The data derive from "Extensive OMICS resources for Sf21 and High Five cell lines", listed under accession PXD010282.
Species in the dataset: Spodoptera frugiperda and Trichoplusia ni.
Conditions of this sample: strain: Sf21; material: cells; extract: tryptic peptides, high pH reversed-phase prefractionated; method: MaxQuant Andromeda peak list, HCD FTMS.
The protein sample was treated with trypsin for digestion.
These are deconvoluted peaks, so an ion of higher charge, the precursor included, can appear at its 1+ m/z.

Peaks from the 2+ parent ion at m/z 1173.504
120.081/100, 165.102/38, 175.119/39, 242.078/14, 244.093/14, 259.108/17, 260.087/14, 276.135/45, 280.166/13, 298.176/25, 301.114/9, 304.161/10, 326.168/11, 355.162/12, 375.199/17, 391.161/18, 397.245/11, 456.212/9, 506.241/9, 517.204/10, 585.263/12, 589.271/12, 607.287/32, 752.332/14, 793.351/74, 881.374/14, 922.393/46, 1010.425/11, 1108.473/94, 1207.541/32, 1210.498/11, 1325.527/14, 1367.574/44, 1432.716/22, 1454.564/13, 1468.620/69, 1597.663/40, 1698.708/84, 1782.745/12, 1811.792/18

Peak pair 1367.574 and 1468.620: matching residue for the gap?
The observed gap, 101.046, agrees with the residue mass of threonine (T), 101.048.

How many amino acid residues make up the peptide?
It contains 20 residues.

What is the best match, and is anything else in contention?
FQDGSITETC[Carbamidomethyl]VWEGETMAER
Match probability: 99%

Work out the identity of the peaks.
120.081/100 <imm(F)>, 165.102/38 <n/a>, 175.119/39 <y1>, 242.078/14 <internal DGS-H2O>, 244.093/14 <internal QD>, 259.108/17 <b2-NH3>, 260.087/14 <internal DGS>, 276.135/45 <b2>, 280.166/13 <n/a>, 298.176/25 <n/a>, 301.114/9 <internal QDG>, 304.161/10 <y2>, 326.168/11 <n/a>, 355.162/12 <n/a>, 375.199/17 <y3>, 391.161/18 <b3>, 397.245/11 <n/a>, 456.212/9 <n/a>, 506.241/9 <y4>, 517.204/10 <b5-H2O>, 585.263/12 <n/a>, 589.271/12 <y5-H2O>, 607.287/32 <y5>, 752.332/14 <n/a>, 793.351/74 <y7>, 881.374/14 <n/a>, 922.393/46 <y8>, 1010.425/11 <n/a>, 1108.473/94 <y9>, 1207.541/32 <y10>, 1210.498/11 <n/a>, 1325.527/14 <n/a>, 1367.574/44 <y11>, 1432.716/22 <n/a>, 1454.564/13 <n/a>, 1468.620/69 <y12>, 1597.663/40 <y13>, 1698.708/84 <y14>, 1782.745/12 <n/a>, 1811.792/18 <y15>

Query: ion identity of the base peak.
At m/z 120.081: imm(F), corresponding to the immonium ion of phenylalanine.

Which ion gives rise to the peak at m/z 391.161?
The peak at m/z 391.161 is b3: the first 3 residues (FQD), charge 1+.

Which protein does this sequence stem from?
Nucleolar protein 6 (LOC118273966, A0A9R0EEG6, Spodoptera frugiperda), residues 576 to 595.

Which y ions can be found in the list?
y1, y2, y3, y4, y5, y7, y8, y9, y10, y11, y12, y13, y14 and y15.